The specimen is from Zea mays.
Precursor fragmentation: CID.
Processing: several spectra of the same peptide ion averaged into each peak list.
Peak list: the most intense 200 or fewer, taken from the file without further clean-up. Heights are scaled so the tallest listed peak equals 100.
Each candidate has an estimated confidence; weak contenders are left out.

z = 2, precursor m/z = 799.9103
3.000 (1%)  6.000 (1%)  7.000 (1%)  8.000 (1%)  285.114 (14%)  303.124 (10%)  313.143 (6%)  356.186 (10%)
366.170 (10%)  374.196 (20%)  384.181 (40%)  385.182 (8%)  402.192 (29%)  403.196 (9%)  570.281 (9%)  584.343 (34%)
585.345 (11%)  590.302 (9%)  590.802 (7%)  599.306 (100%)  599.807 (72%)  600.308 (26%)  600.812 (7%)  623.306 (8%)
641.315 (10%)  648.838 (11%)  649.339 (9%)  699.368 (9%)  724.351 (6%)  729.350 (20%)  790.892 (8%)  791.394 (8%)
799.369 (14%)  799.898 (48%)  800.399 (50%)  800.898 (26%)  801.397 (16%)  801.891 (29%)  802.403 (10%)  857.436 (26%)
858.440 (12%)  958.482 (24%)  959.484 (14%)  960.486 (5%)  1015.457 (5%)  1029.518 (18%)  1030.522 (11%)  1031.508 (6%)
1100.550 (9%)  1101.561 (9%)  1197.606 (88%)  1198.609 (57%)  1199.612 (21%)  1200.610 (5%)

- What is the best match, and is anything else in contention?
  ASGSVPAATGTDPQAIR
How sure: 99%

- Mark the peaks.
  285.114 (b4-H2O), 303.124 (b4), 374.196 (a5), 384.181 (b5-H2O), 385.182 (b5-H2O 13C), 402.192 (b5), 403.196 (b5 13C), 570.281 (b7), 584.343 (y5), 585.345 (y5 13C), 590.302 (y12-H2O^2+), 590.802 (y12-H2O^2+ 13C), 599.306 (y12^2+), 599.807 (y12^2+ 13C), 600.308 (y12^2+ 13C2), 600.812 (y12^2+ 13C3), 623.306 (b8-H2O), 641.315 (b8), 648.838 (y13^2+), 649.339 (y13^2+ 13C), 699.368 (y6), 724.351 (b9-H2O), 790.892 (p-H2O^2+), 791.394 (p-NH3^2+), 799.898 (p^2+), 800.399 (p^2+ 13C), 800.898 (p^2+ 13C2), 801.397 (p^2+ 13C3), 857.436 (y8), 858.440 (y8 13C), 958.482 (y9), 959.484 (y9 13C), 960.486 (y9 13C2), 1015.457 (b12), 1029.518 (y10), 1030.522 (y10 13C), 1031.508 (y10 13C2), 1100.550 (y11), 1101.561 (y11 13C), 1197.606 (y12), 1198.609 (y12 13C), 1199.612 (y12 13C2), 1200.610 (y12 13C3)